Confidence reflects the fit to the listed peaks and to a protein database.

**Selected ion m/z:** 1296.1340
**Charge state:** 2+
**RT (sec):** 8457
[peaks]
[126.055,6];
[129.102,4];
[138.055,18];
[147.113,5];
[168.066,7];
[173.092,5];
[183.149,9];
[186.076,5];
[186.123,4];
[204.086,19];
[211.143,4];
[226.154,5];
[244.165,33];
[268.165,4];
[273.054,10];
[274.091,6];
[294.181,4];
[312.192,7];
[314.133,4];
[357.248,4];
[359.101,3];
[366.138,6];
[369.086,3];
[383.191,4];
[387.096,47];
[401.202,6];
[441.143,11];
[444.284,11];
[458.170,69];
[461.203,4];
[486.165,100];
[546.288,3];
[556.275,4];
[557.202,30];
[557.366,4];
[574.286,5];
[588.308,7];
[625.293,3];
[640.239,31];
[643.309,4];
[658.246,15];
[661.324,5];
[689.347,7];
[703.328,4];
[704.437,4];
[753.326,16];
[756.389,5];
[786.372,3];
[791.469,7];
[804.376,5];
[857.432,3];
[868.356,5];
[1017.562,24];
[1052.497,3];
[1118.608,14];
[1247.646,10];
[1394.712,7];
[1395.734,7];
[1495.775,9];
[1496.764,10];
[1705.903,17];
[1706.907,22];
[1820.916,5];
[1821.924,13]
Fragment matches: {"147.113": "y1", "244.165": "y2", "357.248": "y3", "444.284": "y4", "557.366": "y5", "704.437": "y6", "791.469": "y7", "1017.562": "y9", "1118.608": "y10", "1247.646": "y11", "1394.712": "y12", "1495.775": "y13", "1705.903": "y15", "1820.916": "y16", "273.054": "b2", "387.096": "b3", "486.165": "b4", "557.202": "b5", "658.246": "b6", "129.102": "y1-H2O", "226.154": "y2-H2O", "689.347": "y12-NH3++", "369.086": "b3-H2O", "640.239": "b6-H2O", "753.326": "b7-H2O", "868.356": "b8-H2O", "359.101": "a3", "458.170": "a4", "173.092": "internal AT", "183.149": "internal PI-CO", "211.143": "internal PI", "294.181": "internal PIT-H2O", "312.192": "internal PIT", "314.133": "internal PES", "401.202": "internal ATLD", "461.203": "internal PESF", "574.286": "internal PESFI", "1706.907": "y15 M+1"}
Proposed peptide: C(pyrocam)ENVATLDPITFETPESFISLPK
ID confidence: likely, 75%
Precursor neutral mass: 2590.253 Da

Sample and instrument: The sample was taken from Mus musculus. Sample details: genotype: wild type; material: forebrain; extract: integral membrane fraction (carbonate-extracted); time: adult. The peptides result from digestion with trypsin.